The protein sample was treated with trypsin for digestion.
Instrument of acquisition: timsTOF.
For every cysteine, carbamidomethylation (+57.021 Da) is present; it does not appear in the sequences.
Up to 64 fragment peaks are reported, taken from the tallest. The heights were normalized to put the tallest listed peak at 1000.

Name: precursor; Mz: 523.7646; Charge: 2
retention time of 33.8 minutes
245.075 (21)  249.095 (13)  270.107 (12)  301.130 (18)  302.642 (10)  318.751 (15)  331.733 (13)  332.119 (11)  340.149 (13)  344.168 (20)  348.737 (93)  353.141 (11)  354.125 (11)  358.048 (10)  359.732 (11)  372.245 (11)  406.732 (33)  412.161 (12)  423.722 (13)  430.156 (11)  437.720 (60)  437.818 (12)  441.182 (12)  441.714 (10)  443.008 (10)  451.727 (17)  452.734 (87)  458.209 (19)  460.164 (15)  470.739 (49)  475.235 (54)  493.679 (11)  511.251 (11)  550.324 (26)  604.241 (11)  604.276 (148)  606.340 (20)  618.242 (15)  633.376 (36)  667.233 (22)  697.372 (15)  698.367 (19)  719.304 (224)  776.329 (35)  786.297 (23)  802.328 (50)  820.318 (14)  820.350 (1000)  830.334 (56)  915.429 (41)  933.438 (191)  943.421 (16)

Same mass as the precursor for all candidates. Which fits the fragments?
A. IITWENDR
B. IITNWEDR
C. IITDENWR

C; IITDENWR. Matched ions (b and y): 3 for A, 3 for B and 6 for C.

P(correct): 99%
Fragment assignments:
mz,ion
820.350,y6
719.304,y5
933.438,y7
604.276,y4
475.235,y3
915.429,y7-H2O
245.075,DE internal
344.168,y2-NH3
458.209,y3-NH3
460.164,TDEN internal
302.642,y4^2